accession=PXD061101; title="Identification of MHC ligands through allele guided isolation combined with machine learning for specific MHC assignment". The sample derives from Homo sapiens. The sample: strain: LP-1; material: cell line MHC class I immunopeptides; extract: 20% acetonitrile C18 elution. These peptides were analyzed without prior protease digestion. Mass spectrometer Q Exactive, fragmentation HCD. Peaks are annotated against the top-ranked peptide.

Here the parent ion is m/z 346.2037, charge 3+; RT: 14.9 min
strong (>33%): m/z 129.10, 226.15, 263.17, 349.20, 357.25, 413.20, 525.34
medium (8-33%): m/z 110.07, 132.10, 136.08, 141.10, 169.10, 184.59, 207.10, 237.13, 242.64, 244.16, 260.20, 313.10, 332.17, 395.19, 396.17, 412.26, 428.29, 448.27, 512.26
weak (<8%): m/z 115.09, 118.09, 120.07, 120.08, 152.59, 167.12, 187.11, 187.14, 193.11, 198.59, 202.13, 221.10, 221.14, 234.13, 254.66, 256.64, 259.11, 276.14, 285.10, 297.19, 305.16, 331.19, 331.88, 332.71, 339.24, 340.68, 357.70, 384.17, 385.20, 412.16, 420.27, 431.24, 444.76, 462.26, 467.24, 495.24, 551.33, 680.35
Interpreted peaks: 132.10: y1 +L, 260.20: y2 +K, 357.25: y3 +P, 428.29: y4 +A, 525.34: y5 +P, 263.17: y5(2+), 276.14: b2 +KM[+15.9949], 413.20: b3 +H, 207.10: b3(2+), 512.26: b4 +V, 256.64: b4(2+), 305.16: b5(2+) +P, 680.35: b6 +A, 340.68: b6(2+), 339.24: y3-H2O, 254.66: y5-NH3(2+), 259.11: b2-NH3, 349.20: b3-CH4SO, 395.19: b3-H2O, 396.17: b3-NH3, 198.59: b3-NH3(2+), 448.27: b4-CH4SO, 495.24: b4-NH3, 332.17: b6-NH3(2+), 385.20: a3, 141.10: internal-PA-CO, 169.10: internal-PA, 226.15: internal-PK, 237.13: internal-HV, 285.10: internal-M[+15.9949]H, 297.19: internal-APK, 384.17: internal-M[+15.9949]HV, 110.07: imm(H)
Proposed sequence: KM[+15.9949]HVPAPKL - 0.99
Monoisotopic mass: 1035.5899 Da | Bond coverage: 7 of 8 | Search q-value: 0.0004 | Protein match: Ribosome biogenesis protein BOP1 (BOP1, Q14137) | Position in protein: 297-305 | Species: Homo sapiens